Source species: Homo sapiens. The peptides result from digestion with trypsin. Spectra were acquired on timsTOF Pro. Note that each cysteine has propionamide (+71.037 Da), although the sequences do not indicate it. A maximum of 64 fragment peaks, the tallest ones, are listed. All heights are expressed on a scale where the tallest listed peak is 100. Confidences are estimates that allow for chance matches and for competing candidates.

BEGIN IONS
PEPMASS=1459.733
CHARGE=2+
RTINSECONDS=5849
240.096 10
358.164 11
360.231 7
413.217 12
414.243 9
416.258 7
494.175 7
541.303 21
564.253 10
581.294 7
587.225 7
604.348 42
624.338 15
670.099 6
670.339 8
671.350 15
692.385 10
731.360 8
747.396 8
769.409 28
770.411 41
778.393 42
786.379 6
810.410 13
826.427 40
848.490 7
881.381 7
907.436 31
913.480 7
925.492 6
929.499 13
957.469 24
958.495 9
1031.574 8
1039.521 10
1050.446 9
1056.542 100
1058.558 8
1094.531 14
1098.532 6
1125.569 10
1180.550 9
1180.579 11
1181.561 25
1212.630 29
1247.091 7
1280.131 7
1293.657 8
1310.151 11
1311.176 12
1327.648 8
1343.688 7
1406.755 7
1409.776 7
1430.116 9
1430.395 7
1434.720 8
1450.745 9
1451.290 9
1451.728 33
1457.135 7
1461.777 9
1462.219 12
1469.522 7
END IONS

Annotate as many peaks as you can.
{"604.35": "y6", "778.39": "y7 +C", "907.44": "y8 +E", "1180.58": "y11 +SSV", "1293.66": "y12 +I", "1406.76": "y13 +L", "1310.15": "y25^2", "541.30": "b5", "670.34": "b6 +E", "769.41": "b7 +V", "826.43": "b8 +G", "957.47": "b9 +M", "1056.54": "b10 +V", "1212.63": "b12 +GV", "1039.52": "b10-NH3", "1450.75": "parent-H2O^2"}

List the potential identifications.
- VAEQLEVGMVGVNEGLISSVECPFGGVK	near certain, 99%

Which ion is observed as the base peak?
m/z 1056.542 is b10: the first 10 residues (VAEQLEVGMV), charge 1+.

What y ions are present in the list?
y6, y7, y8, y11, y12, y13 and y25.

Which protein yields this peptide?
Succinate-semialdehyde dehydrogenase, mitochondrial (ALDH5A1, P51649), residues 481 to 508.